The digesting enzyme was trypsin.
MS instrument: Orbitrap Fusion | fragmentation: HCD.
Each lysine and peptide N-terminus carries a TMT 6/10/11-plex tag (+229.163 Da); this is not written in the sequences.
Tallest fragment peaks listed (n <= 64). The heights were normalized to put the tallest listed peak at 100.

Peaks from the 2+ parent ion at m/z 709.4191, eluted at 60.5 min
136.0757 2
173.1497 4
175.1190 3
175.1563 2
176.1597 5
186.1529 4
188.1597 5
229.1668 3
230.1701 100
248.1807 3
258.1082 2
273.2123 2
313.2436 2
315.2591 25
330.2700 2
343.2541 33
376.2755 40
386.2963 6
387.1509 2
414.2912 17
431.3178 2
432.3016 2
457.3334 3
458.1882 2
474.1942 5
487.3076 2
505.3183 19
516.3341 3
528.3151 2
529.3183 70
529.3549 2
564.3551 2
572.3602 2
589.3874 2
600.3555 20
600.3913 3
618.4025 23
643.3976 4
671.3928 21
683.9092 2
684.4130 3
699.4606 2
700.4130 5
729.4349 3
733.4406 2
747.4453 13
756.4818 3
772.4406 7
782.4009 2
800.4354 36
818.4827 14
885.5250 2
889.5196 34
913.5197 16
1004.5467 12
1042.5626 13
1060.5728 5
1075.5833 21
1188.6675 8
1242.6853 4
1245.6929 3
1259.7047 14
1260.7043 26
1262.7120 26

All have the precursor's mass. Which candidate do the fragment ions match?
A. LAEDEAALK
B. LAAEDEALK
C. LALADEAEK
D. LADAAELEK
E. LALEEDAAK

The peptide is LADAAELEK (D). A count of matched b and y ions gives 6 for A, 6 for B, 8 for C, 16 for D and 6 for E.

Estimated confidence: firm
Fragment ions: y1 at 376.28; y2 at 505.32; y3 at 618.40; y4 at 747.45; y5 at 818.48; y6 at 889.52; y7 at 1004.55; y8 at 1075.58; b1 at 343.25; b2 at 414.29; b3 at 529.32; b4 at 600.36; b5 at 671.39; b6 at 800.44; b7 at 913.52; b8 at 1042.56; y2-H2O at 487.31; y3-H2O at 600.39; y4-H2O at 729.43; a1 at 315.26; a2 at 386.30; a4 at 572.36; a5 at 643.40; a6 at 772.44; a7 at 885.53; prec-H2O(2+) at 700.41; internal ADA at 258.11; internal DAAE at 387.15; tag ion at 230.17